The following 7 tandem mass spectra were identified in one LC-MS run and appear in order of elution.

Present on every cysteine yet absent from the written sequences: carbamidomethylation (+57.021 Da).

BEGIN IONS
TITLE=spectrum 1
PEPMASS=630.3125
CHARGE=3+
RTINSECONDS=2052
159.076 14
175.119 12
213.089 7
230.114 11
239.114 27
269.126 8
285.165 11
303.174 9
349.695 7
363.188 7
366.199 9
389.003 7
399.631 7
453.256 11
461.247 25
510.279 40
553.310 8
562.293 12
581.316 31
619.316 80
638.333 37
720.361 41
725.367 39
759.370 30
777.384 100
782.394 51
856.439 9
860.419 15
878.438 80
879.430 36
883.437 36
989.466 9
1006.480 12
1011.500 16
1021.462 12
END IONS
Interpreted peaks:
| m/z | ion |
|---|---|
| 777.38 | y9 |
| 619.32 | y7 |
| 878.44 | y10 |
| 782.39 | b10 |
| 720.36 | y8 |
| 510.28 | b6 |
| 725.37 | b9 |
| 638.33 | b8 |
| 883.44 | b11 |
| 581.32 | b7 |
| 759.37 | y9-H2O |
| 461.25 | y5 |
| 1011.50 | b12 |
| 860.42 | y10-H2O |
| 159.08 | int GT |
| 175.12 | y1 |
| 562.29 | y6 |
| 1006.48 | y11 |
| 285.17 | b3 |
| 230.11 | int TQ |
| 453.26 | b5 |
| 989.47 | y11-NH3 |
| 303.17 | y3 |
| 363.19 | b9²⁺ |
Top candidate: RGAPAGAGSGTQTGTGTGTGAR
How sure: 99%
Mass error: +0.5 ppm
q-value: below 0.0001

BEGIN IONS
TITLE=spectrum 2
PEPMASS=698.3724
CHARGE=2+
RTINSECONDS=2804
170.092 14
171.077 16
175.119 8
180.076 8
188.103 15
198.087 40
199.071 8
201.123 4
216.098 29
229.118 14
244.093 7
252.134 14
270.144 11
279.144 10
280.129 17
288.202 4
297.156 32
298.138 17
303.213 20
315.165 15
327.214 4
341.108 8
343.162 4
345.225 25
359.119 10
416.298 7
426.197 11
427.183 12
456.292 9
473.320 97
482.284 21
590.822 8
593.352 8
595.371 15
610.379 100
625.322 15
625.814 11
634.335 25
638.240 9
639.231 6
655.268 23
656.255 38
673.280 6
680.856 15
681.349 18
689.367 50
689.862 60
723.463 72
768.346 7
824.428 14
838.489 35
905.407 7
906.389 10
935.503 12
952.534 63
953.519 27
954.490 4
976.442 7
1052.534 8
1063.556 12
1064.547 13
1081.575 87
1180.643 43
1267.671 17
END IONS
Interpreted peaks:
| m/z | ion |
|---|---|
| 610.38 | y5 |
| 473.32 | y4 |
| 1081.58 | y9 |
| 723.46 | y6 |
| 952.53 | y8 |
| 689.86 | precursor-NH3²⁺ |
| 689.37 | precursor-H2O²⁺ |
| 1180.64 | y10 |
| 198.09 | b2-H2O |
| 656.26 | b6-NH3 |
| 838.49 | y7 |
| 297.16 | b3-H2O |
| 216.10 | b2 |
| 634.34 | y11²⁺ |
| 655.27 | b6-H2O |
| 303.21 | y2 |
| 298.14 | b3-NH3 |
| 1267.67 | y11 |
| 625.32 | b11²⁺ |
| 315.17 | b3 |
| 188.10 | a2 |
| 229.12 | int VE |
| 1064.55 | y9-NH3 |
| 427.18 | b4-NH3 |
| 935.50 | y8-NH3 |
| 1063.56 | y9-H2O |
| 426.20 | b4-H2O |
| 359.12 | int END |
| 906.39 | b8-NH3 |
| 456.29 | y4-NH3 |
| 593.35 | y5-NH3 |
| 199.07 | b2-NH3 |
| 341.11 | int END-H2O |
| 590.82 | y10²⁺ |
| 768.35 | b7-H2O |
| 244.09 | int EN |
| 905.41 | b8-H2O |
| 416.30 | y3 |
| 673.28 | b6 |
| 327.21 | int GLR |
| 201.12 | int VE-CO |
| 343.16 | int VEN |
Top candidate: QSVENDIHGLRK
How sure: 99%
Mass error: +2.6 ppm
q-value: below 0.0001

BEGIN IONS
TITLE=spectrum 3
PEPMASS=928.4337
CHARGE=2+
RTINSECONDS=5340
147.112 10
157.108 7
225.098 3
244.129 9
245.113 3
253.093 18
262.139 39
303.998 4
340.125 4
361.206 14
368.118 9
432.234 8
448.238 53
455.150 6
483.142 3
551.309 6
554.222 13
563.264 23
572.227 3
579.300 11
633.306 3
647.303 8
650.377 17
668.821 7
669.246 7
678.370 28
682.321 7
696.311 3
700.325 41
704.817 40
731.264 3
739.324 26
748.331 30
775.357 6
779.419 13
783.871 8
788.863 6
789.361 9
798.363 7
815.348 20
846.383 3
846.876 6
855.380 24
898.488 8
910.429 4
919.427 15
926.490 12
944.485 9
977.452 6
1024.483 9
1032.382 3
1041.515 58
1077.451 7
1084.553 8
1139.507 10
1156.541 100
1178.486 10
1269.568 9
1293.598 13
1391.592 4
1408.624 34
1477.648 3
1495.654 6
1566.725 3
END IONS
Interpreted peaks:
| m/z | ion |
|---|---|
| 1156.54 | b10 |
| 1041.52 | b9 |
| 448.24 | y4 |
| 700.33 | y6 |
| 704.82 | b12²⁺ |
| 262.14 | y2 |
| 1408.62 | b12 |
| 748.33 | b13²⁺ |
| 678.37 | b6 |
| 739.32 | b13-H2O²⁺ |
| 855.38 | b15²⁺ |
| 563.26 | y5 |
| 815.35 | y7 |
| 253.09 | int DH |
| 650.38 | a6 |
| 919.43 | precursor-H2O²⁺ |
| 361.21 | y3 |
| 779.42 | b7 |
| 1293.60 | b11 |
| 926.49 | b8 |
| 579.30 | b5 |
| 1178.49 | y10 |
| 147.11 | y1 |
| 1139.51 | b10-NH3 |
| 244.13 | y2-H2O |
| 368.12 | int DDH |
| 1024.48 | b9-NH3 |
| 789.36 | b14-NH3²⁺ |
| 647.30 | b11²⁺ |
| 432.23 | b4 |
| 898.49 | a8 |
| 682.32 | y6-H2O |
| 1077.45 | y9 |
| 788.86 | b14-H2O²⁺ |
| 455.15 | int DHDS |
| 551.31 | a5 |
| 1495.65 | b13 |
| 846.88 | b15-NH3²⁺ |
| 340.13 | int HDS |
| 1391.59 | b12-NH3 |
| 245.11 | y2-NH3 |
| 696.31 | b12-NH3²⁺ |
| 1477.65 | b13-H2O |
| 483.14 | int DDHD |
| 846.38 | b15-H2O²⁺ |
| 225.10 | int DH-CO |
Top candidate: RGFAFVTFDDHDSVDK
How sure: 99%
Mass error: -0.4 ppm
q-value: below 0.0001

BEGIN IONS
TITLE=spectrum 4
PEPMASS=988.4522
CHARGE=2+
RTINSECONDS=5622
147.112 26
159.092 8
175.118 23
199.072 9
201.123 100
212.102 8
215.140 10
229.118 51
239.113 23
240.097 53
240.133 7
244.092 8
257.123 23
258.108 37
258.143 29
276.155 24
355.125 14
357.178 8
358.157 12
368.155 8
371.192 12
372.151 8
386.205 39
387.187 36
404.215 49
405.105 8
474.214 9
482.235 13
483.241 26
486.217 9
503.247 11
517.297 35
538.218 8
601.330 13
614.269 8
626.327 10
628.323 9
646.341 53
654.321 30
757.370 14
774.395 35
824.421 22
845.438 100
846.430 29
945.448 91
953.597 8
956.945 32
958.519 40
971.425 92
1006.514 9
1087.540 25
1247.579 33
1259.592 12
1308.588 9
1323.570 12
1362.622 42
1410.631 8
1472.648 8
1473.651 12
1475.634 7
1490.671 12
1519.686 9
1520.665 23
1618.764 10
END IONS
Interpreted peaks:
| m/z | ion |
|---|---|
| 845.44 | y7 |
| 201.12 | a2 |
| 240.10 | int EQ-H2O |
| 646.34 | y5 |
| 229.12 | b2 |
| 404.22 | y3 |
| 1362.62 | y11 |
| 958.52 | y8 |
| 386.21 | y3-H2O |
| 258.11 | int EQ |
| 387.19 | y3-NH3 |
| 774.40 | y6 |
| 517.30 | y4 |
| 1247.58 | y10 |
| 258.14 | y2-H2O |
| 147.11 | y1 |
| 276.16 | y2 |
| 257.12 | int QQ |
| 757.37 | y6-NH3 |
| 358.16 | b3 |
| 371.19 | int LEQ |
| 1473.65 | y12-NH3 |
| 1490.67 | y12 |
| 1618.76 | y13 |
| 486.22 | b4 |
| 628.32 | y5-H2O |
| 244.09 | int QD |
| 1472.65 | y12-H2O |
| 405.11 | int DCE |
| 614.27 | b5 |
| 372.15 | int QQD |
Top candidate: DLEQQDCEIAQEIQEK
How sure: 99%
Mass error: +2.9 ppm
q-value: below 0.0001

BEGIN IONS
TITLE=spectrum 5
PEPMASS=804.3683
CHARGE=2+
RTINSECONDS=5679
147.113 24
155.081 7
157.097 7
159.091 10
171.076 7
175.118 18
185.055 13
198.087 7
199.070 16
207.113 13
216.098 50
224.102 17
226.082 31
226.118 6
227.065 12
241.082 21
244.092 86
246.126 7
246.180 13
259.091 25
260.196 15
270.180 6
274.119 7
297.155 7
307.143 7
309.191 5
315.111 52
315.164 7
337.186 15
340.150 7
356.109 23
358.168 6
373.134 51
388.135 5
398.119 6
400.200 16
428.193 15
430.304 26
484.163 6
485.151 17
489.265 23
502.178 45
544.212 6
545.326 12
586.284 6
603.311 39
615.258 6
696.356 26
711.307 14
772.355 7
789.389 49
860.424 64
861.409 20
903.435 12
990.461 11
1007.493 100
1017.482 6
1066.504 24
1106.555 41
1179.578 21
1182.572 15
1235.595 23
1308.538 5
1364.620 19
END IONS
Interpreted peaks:
| m/z | ion |
|---|---|
| 1007.49 | y8 |
| 244.09 | b2 |
| 860.42 | y7 |
| 373.13 | b3 |
| 216.10 | a2 |
| 789.39 | y6 |
| 502.18 | b4 |
| 1106.56 | y9 |
| 603.31 | y5 |
| 226.08 | b2-H2O |
| 259.09 | int EE |
| 147.11 | y1 |
| 489.27 | y4 |
| 356.11 | b3-NH3 |
| 1235.60 | y10 |
| 241.08 | int EE-H2O |
| 485.15 | b4-NH3 |
| 246.18 | y2 |
| 227.07 | b2-NH3 |
| 990.46 | y8-NH3 |
| 159.09 | Imm-W |
| 772.36 | y6-NH3 |
| 586.28 | y5-NH3 |
| 544.21 | int WNNE |
| 484.16 | b4-H2O |
| 388.14 | int EEE |
Top candidate: NEEEVFAWNNEVK
How sure: 99%
Mass error: -2.7 ppm
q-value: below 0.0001

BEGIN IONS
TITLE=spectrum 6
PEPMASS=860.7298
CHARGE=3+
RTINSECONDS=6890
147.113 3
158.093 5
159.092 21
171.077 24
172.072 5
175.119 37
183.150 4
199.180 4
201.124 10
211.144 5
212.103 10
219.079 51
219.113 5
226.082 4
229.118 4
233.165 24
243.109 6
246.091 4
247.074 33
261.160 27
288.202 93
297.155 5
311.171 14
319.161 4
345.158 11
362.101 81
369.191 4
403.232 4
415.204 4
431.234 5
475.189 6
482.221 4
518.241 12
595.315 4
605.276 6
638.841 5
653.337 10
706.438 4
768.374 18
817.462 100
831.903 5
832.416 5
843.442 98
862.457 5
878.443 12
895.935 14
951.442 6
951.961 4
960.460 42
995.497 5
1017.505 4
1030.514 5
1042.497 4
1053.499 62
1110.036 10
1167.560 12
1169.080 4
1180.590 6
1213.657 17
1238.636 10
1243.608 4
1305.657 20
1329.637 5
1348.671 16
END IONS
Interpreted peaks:
| m/z | ion |
|---|---|
| 362.10 | b3 |
| 1053.50 | y16²⁺ |
| 219.08 | a2 |
| 960.46 | y15²⁺ |
| 175.12 | y1 |
| 247.07 | b2 |
| 159.09 | Imm-W |
| 895.94 | y14²⁺ |
| 1167.56 | y18²⁺ |
| 878.44 | y7 |
| 1110.04 | y17²⁺ |
| 475.19 | b4 |
| 951.44 | y15-H2O²⁺ |
| 158.09 | y1-NH3 |
| 638.84 | y10²⁺ |
| 831.90 | y13²⁺ |
| 951.96 | y15-NH3²⁺ |
Top candidate: DMDLWEQQEEERITTMQLER
How sure: 90%
Mass error: +1.7 ppm
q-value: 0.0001

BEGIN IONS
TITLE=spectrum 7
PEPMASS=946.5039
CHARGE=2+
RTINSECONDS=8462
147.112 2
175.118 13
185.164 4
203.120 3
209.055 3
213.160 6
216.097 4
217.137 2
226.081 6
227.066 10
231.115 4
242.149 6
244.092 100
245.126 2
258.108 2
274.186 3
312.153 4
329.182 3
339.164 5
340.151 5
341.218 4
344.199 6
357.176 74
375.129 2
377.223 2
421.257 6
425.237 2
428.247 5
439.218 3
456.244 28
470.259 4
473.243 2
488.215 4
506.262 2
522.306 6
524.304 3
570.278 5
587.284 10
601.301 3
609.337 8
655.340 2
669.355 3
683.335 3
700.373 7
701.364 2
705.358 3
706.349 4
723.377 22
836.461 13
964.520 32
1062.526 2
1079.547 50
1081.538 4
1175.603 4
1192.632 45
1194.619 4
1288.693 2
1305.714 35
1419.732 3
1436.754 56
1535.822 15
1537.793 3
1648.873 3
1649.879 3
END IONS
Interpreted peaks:
| m/z | ion |
|---|---|
| 244.09 | b2 |
| 357.18 | b3 |
| 1436.75 | y12 |
| 1079.55 | y9 |
| 1192.63 | y10 |
| 1305.71 | y11 |
| 964.52 | y8 |
| 456.24 | b4 |
| 723.38 | y6 |
| 1535.82 | y13 |
| 836.46 | y7 |
| 175.12 | y1 |
| 587.28 | b5 |
| 227.07 | b2-NH3 |
| 609.34 | y5 |
| 700.37 | b6 |
| 522.31 | y4 |
| 421.26 | y3 |
| 344.20 | int LVM |
| 242.15 | int QL |
| 213.16 | int LV |
| 226.08 | b2-H2O |
| 340.15 | b3-NH3 |
| 339.16 | b3-H2O |
| 428.25 | a4 |
| 231.12 | int VM |
| 706.35 | y6-NH3 |
| 216.10 | a2 |
| 1175.60 | y10-NH3 |
| 341.22 | int QLV |
| 185.16 | int LV-CO |
| 470.26 | int LLDQ |
| 439.22 | b4-NH3 |
| 203.12 | int VM-CO |
| 1419.73 | y12-NH3 |
| 329.18 | a3 |
| 683.34 | b6-NH3 |
| 274.19 | y2 |
| 1062.53 | y9-NH3 |
| 473.24 | int MLLD |
| 1288.69 | y11-NH3 |
Top candidate: DQLVMLLDQINSTFVR
How sure: 99%
Mass error: +3.1 ppm
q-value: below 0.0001

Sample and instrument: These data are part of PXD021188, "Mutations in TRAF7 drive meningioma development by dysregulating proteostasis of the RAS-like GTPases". Species of origin: Homo sapiens. The study asks how loss of the E3 ubiquitin ligase TRAF7, mutated in meningioma, rewires the proteome of primary meningeal cells. These shotgun proteome runs likely compare TRAF7 knockdown (shTRAF7) with GFP control knockdown (shGFP), in triplicate. Digestion enzyme: trypsin. Mass spectrometer used: Q Exactive HF.